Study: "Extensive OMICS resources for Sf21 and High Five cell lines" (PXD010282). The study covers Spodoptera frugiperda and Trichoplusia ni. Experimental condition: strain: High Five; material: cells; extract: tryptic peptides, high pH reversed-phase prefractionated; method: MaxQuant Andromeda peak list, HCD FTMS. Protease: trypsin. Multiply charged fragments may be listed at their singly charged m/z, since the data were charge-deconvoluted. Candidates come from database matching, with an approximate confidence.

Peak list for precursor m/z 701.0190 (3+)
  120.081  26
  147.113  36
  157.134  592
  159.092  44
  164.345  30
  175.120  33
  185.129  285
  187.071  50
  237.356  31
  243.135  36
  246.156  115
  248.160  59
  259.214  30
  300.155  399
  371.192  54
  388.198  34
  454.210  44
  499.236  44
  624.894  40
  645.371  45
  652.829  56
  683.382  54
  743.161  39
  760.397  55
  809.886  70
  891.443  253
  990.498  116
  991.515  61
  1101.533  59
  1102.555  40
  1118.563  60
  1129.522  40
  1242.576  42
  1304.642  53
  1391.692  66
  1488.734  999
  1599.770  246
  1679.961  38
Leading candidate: ALDAIEPSWQVMDHFLTK, 99%
Formula: C96H145N23O28S | Precursor mass error: +0.1 ppm | Share of listed intensity explained: 82% | Bond coverage: 13 of 17 | From protein: Aminopeptidase (LOC113497103, A0A7E5VVH8) | Protein positions: 400-417 | Organism: Trichoplusia ni | Observed mass: 2100.035 Da | Residues whose order the peaks leave open: A1-L2, I5-E6, H14-L16
Marked peaks:
  120.081  26 = immonium F
  147.113  36 = y1
  157.134  592 = a2
  159.092  44 = immonium W
  164.345  30 = ?
  175.120  33 = ?
  185.129  285 = b2
  187.071  50 = int. DA
  237.356  31 = ?
  243.135  36 = int. IE
  246.156  115 = ?
  248.160  59 = y2
  259.214  30 = ?
  300.155  399 = b3
  371.192  54 = b4
  388.198  34 = ?
  454.210  44 = ?
  499.236  44 = ?
  624.894  40 = ?
  645.371  45 = y5
  652.829  56 = y10(2+)
  683.382  54 = ?
  743.161  39 = ?
  760.397  55 = y6
  809.886  70 = ?
  891.443  253 = y7
  990.498  116 = y8
  991.515  61 = ?
  1101.533  59 = y9-17
  1102.555  40 = ?
  1118.563  60 = y9
  1129.522  40 = ?
  1242.576  42 = ?
  1304.642  53 = y10
  1391.692  66 = y11
  1488.734  999 = y12
  1599.770  246 = y13-18
  1679.961  38 = ?